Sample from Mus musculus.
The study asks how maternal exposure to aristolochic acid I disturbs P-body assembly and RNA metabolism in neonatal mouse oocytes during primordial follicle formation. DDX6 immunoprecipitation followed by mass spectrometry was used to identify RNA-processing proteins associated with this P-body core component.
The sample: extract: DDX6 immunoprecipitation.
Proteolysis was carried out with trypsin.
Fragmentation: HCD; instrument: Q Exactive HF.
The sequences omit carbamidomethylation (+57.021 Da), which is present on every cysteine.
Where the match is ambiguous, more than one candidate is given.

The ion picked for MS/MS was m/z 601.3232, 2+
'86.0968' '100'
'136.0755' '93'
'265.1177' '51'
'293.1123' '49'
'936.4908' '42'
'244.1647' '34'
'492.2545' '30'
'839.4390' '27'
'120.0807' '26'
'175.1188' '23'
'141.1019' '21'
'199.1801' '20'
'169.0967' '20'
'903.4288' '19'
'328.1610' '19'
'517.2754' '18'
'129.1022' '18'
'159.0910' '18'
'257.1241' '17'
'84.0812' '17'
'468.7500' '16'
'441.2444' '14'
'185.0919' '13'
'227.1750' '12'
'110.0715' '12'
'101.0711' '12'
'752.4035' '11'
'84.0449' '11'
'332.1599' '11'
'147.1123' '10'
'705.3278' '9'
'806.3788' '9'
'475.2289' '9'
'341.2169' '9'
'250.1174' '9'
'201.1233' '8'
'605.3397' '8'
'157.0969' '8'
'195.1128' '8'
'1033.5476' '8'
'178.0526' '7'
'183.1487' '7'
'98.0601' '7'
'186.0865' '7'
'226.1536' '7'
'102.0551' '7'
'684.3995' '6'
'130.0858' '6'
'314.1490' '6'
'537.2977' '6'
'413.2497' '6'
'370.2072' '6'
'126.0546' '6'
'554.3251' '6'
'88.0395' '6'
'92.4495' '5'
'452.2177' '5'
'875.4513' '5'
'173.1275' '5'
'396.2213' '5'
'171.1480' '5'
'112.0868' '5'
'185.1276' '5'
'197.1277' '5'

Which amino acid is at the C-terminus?
Residue: arginine (R).

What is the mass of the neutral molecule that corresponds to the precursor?
M = (m/z − 1.00728) × 2 = 1200.632 Da.

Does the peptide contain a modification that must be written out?
Modifications to report: none.

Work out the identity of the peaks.
175.1188 = y1 | 492.2545 = y4 | 605.3397 = y5 | 752.4035 = y6 | 839.4390 = y7 | 936.4908 = y8 | 468.7500 = y8²⁺ | 1033.5476 = y9 | 517.2754 = y9²⁺ | 169.0967 = b2 | 475.2289 = y4-NH3 | 141.1019 = a2 | 157.0969 = PS-CO internal | 185.0919 = PS internal | 195.1128 = PP internal | 314.1490 = PSF-H2O internal | 332.1599 = PSF internal | 86.0968 = immonium L/I | 112.0868 = immonium R-NH3 | 120.0807 = immonium F | 136.0755 = immonium Y

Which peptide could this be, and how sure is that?
1) PAPPSFLPGYR (99%)

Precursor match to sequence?
A theoretical m/z of 601.3218 puts the error at +2.2 ppm.

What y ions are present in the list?
y1, y4, y5, y6, y7, y8 and y9.